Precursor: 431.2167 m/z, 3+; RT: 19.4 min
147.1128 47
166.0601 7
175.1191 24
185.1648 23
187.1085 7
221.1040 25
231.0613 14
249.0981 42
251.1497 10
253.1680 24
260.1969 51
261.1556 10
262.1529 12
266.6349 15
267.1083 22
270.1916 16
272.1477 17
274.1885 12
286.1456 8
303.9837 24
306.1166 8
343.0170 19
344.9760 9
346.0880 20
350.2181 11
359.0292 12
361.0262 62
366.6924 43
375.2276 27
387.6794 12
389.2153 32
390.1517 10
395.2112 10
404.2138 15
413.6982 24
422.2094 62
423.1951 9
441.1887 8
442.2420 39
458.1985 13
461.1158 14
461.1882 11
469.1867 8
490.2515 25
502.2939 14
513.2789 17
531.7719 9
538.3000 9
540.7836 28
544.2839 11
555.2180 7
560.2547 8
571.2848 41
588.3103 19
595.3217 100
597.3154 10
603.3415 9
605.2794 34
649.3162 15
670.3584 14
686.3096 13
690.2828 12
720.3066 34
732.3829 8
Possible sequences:
1) DHHAVETLGGQK - 0.90
Elemental formula: C54H86N18O19
Theoretical neutral mass: 1290.6317 Da
Protein: Calmodulin regulated spectrin associated protein family member 2 (CAMSAP2, G5E5A1)
Location: 204-215
Taxon: Bos taurus
Observed mass: 1290.628 Da
Order taken from the database: D1-H3, G9-Q11
Fragment assignments: [(147.1128, "y1"), (366.6924, "y7^2+"), (389.2153, "y4"), (390.1517, "b3"), (461.1882, "b4"), (502.2939, "y5"), (560.2547, "b5"), (603.3415, "y6"), (732.3829, "y7")]
Probable second peptide in the scan: LRDGEDDDDIK, 3+, precursor 430.87. Ions: y2 260.1969, b2 270.1916, b4 442.2420, y4 490.2515, b5 571.2848, b6 686.3096

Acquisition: Sampled organism(s): Bos taurus. Digestion of the proteins employed trypsin. Instrument used: Q Exactive. Fragmentation used: HCD.